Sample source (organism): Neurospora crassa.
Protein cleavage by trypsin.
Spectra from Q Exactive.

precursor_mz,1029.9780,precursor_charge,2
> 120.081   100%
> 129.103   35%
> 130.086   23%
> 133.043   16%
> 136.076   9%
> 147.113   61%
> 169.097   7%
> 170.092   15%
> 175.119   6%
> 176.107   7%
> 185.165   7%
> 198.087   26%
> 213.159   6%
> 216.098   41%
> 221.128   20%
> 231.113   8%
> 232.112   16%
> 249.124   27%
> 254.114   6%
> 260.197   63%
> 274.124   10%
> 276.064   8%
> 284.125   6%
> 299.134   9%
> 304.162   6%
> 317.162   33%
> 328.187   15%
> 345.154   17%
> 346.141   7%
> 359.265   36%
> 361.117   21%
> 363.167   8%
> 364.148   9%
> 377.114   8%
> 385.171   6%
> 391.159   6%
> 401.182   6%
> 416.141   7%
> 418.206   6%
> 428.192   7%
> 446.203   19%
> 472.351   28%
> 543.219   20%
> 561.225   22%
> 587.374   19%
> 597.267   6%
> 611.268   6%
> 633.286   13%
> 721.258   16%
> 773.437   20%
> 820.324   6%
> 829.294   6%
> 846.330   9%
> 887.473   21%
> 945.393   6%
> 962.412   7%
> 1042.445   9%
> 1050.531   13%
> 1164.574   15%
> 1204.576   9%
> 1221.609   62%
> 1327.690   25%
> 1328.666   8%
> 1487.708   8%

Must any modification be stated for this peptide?
Yes, the following: carbamidomethylation on C7.

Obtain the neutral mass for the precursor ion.
By the relation M = (m/z − 1.00728) × 2, M is 2057.941 Da.

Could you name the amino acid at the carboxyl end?
K (lysine).

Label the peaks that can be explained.
147.113: y1 +K
260.197: y2 +I
359.265: y3 +V
472.351: y4 +I
587.374: y5 +D
773.437: y7 +GE
887.473: y8 +N
1050.531: y9 +Y
1164.574: y10 +N
1221.609: y11 +G
216.098: b3 +GGT
363.167: b4 +F
129.103: y1-H2O
130.086: y1-NH3
1204.576: y11-NH3
198.087: b3-H2O
345.154: b4-H2O
446.203: b5-H2O
561.225: b6-H2O
721.258: b7-H2O
820.324: b8-H2O
185.165: internal IV-CO
213.159: internal IV
221.128: internal TF-CO
231.113: internal TF-H2O
249.124: internal TF
276.064: internal DC[Carbamidomethyl]
328.187: internal DIV
346.141: internal FTD-H2O
364.148: internal FTD
377.114: internal TDC[Carbamidomethyl]
416.141: internal NGED
120.081: Imm-F
133.043: Imm-C(cam)
136.076: Imm-Y

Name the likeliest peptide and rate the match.
GGTFTDC[Carbamidomethyl]VGNYNGEDIVIK, confident

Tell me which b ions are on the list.
b3 and b4.